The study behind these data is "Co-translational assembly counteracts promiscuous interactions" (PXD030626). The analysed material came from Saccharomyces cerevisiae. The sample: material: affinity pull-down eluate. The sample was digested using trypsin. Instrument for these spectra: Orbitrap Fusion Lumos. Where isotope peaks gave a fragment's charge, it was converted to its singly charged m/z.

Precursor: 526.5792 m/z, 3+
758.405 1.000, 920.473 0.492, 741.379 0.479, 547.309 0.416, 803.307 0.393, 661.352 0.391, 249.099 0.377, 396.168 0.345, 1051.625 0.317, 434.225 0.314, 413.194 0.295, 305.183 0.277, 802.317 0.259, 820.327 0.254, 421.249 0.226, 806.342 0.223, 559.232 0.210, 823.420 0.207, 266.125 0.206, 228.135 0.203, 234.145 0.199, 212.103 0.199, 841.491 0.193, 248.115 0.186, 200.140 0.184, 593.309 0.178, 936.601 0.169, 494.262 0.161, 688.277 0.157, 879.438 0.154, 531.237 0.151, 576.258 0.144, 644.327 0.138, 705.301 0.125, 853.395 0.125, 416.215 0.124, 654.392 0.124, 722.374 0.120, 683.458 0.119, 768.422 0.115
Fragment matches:
| m/z | ion |
|---|---|
| 200.140 | int(NL-28) |
| 212.103 | int(PN) |
| 228.135 | int(NL) |
| 234.145 | y2 |
| 248.115 | b2-18 |
| 249.099 | b2-17 |
| 266.125 | b2 |
| 305.183 | y3 |
| 396.168 | b3-17 |
| 413.194 | b3 |
| 416.215 | y4-18 |
| 434.225 | y4 |
| 547.309 | y5 |
| 559.232 | b4-17 |
| 576.258 | b4 |
| 644.327 | y6-17 |
| 661.352 | y6 |
| 688.277 | b5-17 |
| 705.301 | b5 |
| 741.379 | y7-17 |
| 758.405 | y7 |
| 802.317 | b6-18 |
| 803.307 | b6-17 |
| 820.327 | b6 |
Top candidate: QHFYEDPNLEASK
Match probability: 0.99
Runners-up: -
Precursor mass error: -0.0 ppm | Intensity explained: 69% | Bonds covered: 10 of 12 | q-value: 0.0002 | Source protein: Midasin (MDN1, Q12019) | Species: Saccharomyces cerevisiae | Measured neutral mass: 1576.716 Da | Order not fixed by the main ion series: Q1-H2, S12-K13